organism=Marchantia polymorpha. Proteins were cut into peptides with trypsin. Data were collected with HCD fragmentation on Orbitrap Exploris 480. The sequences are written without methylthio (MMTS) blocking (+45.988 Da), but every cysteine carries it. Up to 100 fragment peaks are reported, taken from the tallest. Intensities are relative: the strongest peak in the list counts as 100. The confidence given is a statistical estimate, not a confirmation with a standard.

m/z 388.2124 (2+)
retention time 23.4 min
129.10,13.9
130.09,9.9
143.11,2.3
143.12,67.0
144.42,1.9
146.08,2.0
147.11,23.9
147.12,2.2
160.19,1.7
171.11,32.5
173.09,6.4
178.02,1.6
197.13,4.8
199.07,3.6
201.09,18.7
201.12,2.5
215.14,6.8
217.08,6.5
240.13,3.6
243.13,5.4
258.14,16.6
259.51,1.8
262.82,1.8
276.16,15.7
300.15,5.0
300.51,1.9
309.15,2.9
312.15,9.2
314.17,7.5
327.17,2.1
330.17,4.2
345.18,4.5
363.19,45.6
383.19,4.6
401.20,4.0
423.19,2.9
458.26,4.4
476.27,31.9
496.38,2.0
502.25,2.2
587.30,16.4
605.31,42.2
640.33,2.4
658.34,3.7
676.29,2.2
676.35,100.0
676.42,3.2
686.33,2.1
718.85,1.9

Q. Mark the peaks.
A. 147.11 (y1+), 276.16 (y2+), 363.19 (y3+), 476.27 (y4+), 605.31 (y5+), 676.35 (y6+), 171.11 (b2+), 300.15 (b3+), 129.10 (y1-H2O+), 130.09 (y1-NH3+), 258.14 (y2-H2O+), 345.18 (y3-H2O+), 458.26 (y4-H2O+), 587.30 (y5-H2O+), 658.34 (y6-H2O+), 330.17 (y6-NH3++), 143.12 (a2+), 173.09 (int. AE-CO), 199.07 (int. SE-H2O), 201.09 (int. AE), 201.12 (int. LS), 215.14 (int. EL-CO), 217.08 (int. SE), 243.13 (int. EL), 314.17 (int. AEL), 401.20 (int. AELS)

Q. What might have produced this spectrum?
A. VAELSEK
How sure: firm

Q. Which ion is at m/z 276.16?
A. mz=276.16; ion=y2+; description=the last 2 residues (EK), charge 1+